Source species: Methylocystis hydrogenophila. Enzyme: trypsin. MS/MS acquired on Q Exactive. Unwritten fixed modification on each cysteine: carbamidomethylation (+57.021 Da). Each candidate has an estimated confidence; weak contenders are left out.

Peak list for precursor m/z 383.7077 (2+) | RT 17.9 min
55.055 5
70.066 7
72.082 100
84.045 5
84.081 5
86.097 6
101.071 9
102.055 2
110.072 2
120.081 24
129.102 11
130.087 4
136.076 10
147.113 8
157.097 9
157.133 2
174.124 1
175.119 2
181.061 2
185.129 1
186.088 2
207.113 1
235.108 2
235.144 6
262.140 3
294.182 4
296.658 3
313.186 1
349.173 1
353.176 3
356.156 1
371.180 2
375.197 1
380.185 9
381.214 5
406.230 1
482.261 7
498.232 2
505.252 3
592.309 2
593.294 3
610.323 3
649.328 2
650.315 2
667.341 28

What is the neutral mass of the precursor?
Neutral mass: 765.401 Da; formula: (m/z − 1.00728) × 2.

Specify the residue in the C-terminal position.
K, that is, lysine.

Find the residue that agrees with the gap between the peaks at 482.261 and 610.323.
The gap comes to 128.062. The residue that fits is glutamine (Q), residue mass 128.059.

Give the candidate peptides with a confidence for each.
VGQTSFK - very high, 99%

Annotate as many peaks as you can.
147.113 -> y1; 294.182 -> y2; 381.214 -> y3; 482.261 -> y4; 610.323 -> y5; 667.341 -> y6; 157.097 -> b2; 130.087 -> y1-NH3; 592.309 -> y5-H2O; 593.294 -> y5-NH3; 296.658 -> y5-H2O²⁺; 649.328 -> y6-H2O; 650.315 -> y6-NH3; 129.102 -> a2; 375.197 -> precursor-NH3²⁺; 186.088 -> int. GQ; 207.113 -> int. SF-CO; 235.108 -> int. SF; 72.082 -> immonium V; 84.045 -> immonium Q-NH3; 84.081 -> immonium K-NH3; 101.071 -> immonium Q; 120.081 -> immonium F